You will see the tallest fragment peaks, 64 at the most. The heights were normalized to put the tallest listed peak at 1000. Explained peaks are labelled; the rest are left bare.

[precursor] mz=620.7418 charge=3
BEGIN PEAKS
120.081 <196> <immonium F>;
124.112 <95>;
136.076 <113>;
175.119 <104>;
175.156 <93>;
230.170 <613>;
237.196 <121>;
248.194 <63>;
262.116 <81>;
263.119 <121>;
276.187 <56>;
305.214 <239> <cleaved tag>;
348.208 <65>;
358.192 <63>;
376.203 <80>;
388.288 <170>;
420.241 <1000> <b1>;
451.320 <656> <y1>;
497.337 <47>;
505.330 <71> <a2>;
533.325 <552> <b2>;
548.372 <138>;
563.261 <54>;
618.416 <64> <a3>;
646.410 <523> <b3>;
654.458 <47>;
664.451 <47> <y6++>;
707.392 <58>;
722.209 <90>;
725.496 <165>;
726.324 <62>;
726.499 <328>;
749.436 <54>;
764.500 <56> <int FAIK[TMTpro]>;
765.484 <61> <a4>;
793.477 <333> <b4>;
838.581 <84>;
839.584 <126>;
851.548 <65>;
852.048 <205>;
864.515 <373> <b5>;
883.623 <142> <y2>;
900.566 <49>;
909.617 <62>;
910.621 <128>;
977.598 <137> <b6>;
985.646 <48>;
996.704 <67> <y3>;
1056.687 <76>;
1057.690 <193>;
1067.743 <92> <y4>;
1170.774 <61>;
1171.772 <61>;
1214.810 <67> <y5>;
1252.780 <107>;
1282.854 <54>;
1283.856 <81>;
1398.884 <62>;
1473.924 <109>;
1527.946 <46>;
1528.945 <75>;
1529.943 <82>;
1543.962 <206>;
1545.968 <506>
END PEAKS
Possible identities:
1. [TMTpro]-DIIFAIK[TMTpro]K[TMTpro] (prob. 99%)
Molecular formula: C70[13C]21H153N13[15N]6O20
Calculated monoisotopic mass: 1859.2066 Da
Share of listed intensity explained: 47%
Backbone bonds with an ion: 7 of 7
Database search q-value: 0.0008
Source protein: Pyruvate dehydrogenase E1 component subunit beta, mitochondrial (Pdhb, P49432)
Protein positions: 348-355
Species: Rattus norvegicus
Measured neutral mass: 1859.204 Da
Stretches of unproven order: none

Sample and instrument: This one is from Rattus norvegicus. Sample conditions: material: whole brain. Peptides were produced with trypsin as the protease. Instrument: Orbitrap Fusion, HCD.